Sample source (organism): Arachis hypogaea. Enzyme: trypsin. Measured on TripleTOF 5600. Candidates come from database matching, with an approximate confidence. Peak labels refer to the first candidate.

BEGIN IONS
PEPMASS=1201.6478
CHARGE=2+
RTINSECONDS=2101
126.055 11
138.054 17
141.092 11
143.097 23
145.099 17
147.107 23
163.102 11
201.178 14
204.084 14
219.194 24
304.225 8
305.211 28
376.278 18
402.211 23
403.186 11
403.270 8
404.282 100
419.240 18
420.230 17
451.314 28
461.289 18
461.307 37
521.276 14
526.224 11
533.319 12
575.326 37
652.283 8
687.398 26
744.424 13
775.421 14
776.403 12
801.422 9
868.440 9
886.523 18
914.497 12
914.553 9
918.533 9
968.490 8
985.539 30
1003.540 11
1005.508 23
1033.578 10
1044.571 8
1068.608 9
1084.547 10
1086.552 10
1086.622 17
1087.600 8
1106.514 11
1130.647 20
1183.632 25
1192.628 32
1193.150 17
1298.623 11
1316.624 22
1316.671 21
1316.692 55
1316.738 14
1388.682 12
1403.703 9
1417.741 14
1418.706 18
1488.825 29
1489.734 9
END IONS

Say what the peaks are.
y3-NH3+ = 402.211 | internal-TTEA = 403.186 | b1+ = 404.282 | y3+ = 419.240 | b2+ = 461.307 | y5+ = 575.326 | b4+ = 687.398 | b5+ = 744.424 | y7+ = 775.421 | y15++ = 801.422 | y9+ = 1005.508 | b9-H2O+ = 1068.608 | b9+ = 1086.622 | p-H2O++ = 1192.628 | p-NH3++ = 1193.150 | y12+ = 1316.692 | y13+ = 1417.741

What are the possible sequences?
(itraq8)-VGPEGGLATPLTTEAEGVPFR (99%)

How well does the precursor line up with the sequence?
Compared with the calculated m/z (1201.6471), the error amounts to +0.6 ppm.

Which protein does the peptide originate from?
Strictosidine synthase conserved region domain-containing protein (Ahy_B03g067198, A0A445A659), residues 159 to 179; number of other genes with the same peptide: 1.